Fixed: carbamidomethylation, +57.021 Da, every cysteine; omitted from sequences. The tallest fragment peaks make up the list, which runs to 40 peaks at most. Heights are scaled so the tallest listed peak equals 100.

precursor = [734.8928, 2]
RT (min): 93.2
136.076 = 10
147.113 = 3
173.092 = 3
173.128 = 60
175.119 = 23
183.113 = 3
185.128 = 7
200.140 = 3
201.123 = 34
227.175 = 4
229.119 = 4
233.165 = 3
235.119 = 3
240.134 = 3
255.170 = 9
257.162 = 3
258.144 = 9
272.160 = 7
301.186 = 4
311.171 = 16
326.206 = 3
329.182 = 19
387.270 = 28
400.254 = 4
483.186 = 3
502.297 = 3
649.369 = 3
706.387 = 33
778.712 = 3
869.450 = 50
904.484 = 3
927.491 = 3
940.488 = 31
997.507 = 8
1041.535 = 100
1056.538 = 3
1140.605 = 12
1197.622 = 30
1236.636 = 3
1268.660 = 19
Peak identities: 175.119 = y1 | 387.270 = y3 | 502.297 = y4 | 649.369 = y5 | 706.387 = y6 | 869.450 = y7 | 940.488 = y8 | 1041.535 = y9 | 1140.605 = y10 | 1197.622 = y11 | 1268.660 = y12 | 201.123 = b2 | 272.160 = b3 | 329.182 = b4 | 257.162 = y2-NH3 | 183.113 = b2-H2O | 311.171 = b4-H2O | 173.128 = a2 | 301.186 = a4 | 173.092 = internal TA | 185.128 = internal LA | 229.119 = internal DL | 240.134 = internal GVT-H2O | 258.144 = internal GVT | 483.186 = internal YGFD | 136.076 = immonium Y
Candidate: SLAGVTAYGFDLVR [almost certain]
PTMs: none
Molecular formula: C67H105N17O20
Matched intensity: 91%
Bonds covered: 11 of 13
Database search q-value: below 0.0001
Protein match: 5-methyltetrahydropteroyltriglutamate--homocysteine S-methyltransferase (KK1_005306, A0A151U067)
Neutral mass: 1467.771 Da

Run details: Organism of origin: Cajanus cajan. Recorded for this sample: material: leaf. The proteins were cleaved with trypsin. The data come from Q Exactive HF.